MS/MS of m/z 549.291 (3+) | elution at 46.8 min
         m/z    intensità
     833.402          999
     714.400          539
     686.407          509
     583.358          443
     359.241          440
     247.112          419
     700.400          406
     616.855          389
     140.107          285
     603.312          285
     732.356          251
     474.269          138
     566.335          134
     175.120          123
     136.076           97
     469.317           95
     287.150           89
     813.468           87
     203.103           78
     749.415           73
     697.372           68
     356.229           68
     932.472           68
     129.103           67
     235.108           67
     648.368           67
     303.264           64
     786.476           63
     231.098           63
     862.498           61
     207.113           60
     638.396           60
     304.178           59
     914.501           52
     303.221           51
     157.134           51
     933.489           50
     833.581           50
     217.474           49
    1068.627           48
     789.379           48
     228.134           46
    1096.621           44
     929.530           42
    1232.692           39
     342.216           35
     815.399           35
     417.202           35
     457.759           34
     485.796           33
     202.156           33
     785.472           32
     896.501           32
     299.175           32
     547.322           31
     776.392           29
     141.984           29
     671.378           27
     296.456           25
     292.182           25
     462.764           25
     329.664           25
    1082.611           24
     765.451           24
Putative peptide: KGVAINMVTEEDK[Propionyl]R
P(correct): 0.90
Competing matches: nothing close
Modifications: propionylation on K13
Monoisotopic mass: 1644.8505 Da
Explained intensity: 60%
Backbone bonds with an ion: 10 of 13
Source protein: Eukaryotic initiation factor 4A-I (EIF4A1, P60842)
Protein positions: 369-382
Protein's organism: Homo sapiens
Measured neutral mass: 1644.851 Da
Matched peaks:
m/z 175.120: y1
m/z 203.103: internal-TE-CO
m/z 228.134: internal-IN
m/z 231.098: internal-TE
m/z 292.182: b6^2
m/z 299.175: internal-AIN
m/z 342.216: y2-NH3
m/z 356.229: b4
m/z 359.241: y2
m/z 417.202: y6^2
m/z 457.759: b9^2
m/z 469.317: b5
m/z 474.269: y3
m/z 566.335: b6-NH3
m/z 583.358: b6
m/z 603.312: y4
m/z 686.407: a7
m/z 697.372: b7-NH3
m/z 714.400: b7
m/z 732.356: y5
m/z 785.472: a8
m/z 813.468: b8
m/z 815.399: y6-H2O
m/z 833.402: y6
m/z 896.501: b9-H2O
m/z 932.472: y7

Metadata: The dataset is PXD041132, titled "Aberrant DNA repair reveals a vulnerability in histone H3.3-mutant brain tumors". The material is from Homo sapiens. Sample conditions: strain: U2OS; material: cells (histone gel bands from total extract). Cleavage enzyme: trypsin. Tandem mass spectra were obtained on Q Exactive HF by means of HCD fragmentation.